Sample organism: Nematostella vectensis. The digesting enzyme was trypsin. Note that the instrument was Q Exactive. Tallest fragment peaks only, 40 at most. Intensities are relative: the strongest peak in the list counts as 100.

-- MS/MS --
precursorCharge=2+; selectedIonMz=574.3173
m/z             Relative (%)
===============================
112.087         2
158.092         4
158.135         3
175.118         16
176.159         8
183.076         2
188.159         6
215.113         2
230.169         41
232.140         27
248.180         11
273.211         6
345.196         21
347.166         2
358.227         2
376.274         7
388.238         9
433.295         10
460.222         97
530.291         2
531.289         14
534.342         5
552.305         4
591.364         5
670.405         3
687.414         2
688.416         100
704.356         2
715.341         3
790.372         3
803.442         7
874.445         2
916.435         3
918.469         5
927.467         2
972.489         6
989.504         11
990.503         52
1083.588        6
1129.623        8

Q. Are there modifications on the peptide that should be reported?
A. Yes. On the peptide: a TMT 6/10/11-plex tag on the N-terminus and a TMT 6/10/11-plex tag on K7.

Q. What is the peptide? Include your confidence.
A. (+229.16)-DDPGTGK(+229.16), very likely

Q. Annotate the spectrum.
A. intact tag 230.169 | b1 345.196 | y1 376.274 | y2 433.295 | b2 460.222 | y3 534.342 | y4 591.364 | y5-H2O 670.405 | y5 688.416 | b5 715.341 | y6 803.442

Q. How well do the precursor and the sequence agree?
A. The theoretical value, m/z 574.3216, yields a relative error of -7.5 ppm.

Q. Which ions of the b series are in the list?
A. b1, b2 and b5.

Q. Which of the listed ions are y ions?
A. y1, y2, y3, y4, y5 and y6.

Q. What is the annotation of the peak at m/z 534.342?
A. The ion y3 gives the peak at m/z 534.342; it corresponds to the last 3 residues (TGK), charge 1+.